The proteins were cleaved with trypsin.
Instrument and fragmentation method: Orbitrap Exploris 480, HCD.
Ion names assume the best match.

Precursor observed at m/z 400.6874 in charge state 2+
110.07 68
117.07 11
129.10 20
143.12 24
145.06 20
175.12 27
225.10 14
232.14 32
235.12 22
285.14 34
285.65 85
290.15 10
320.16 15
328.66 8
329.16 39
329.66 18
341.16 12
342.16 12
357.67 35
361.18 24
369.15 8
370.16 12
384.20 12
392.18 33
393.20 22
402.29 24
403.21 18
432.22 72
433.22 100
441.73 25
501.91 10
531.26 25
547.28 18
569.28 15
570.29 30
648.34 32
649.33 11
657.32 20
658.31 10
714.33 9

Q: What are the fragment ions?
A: 110.07: imm(H); 117.07: a2; 145.06: b2; 175.12: y1; 232.14: y2; 285.14: y5 2+; 328.66: y6 2+; 341.16: a4; 361.18: y3; 369.15: b4; 432.22: y4; 569.28: y5

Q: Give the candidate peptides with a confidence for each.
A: SGSHAEGR
Confidence in the match: firm, 99%
Close rivals: none close

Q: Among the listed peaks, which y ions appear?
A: y1, y2, y3, y4, y5 and y6.

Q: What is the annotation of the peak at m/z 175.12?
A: Assignment for m/z 175.12: y1, i.e. the last residue (R), charge 1+.

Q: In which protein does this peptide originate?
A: Adenylyl-sulfate reductase subunit alpha (aprA, A0A4P6HRV0, Solidesulfovibrio carbinolicus), residues 473 to 480.

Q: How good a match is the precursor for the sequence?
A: Theoretical m/z = 400.6859, thus error = +3.7 ppm.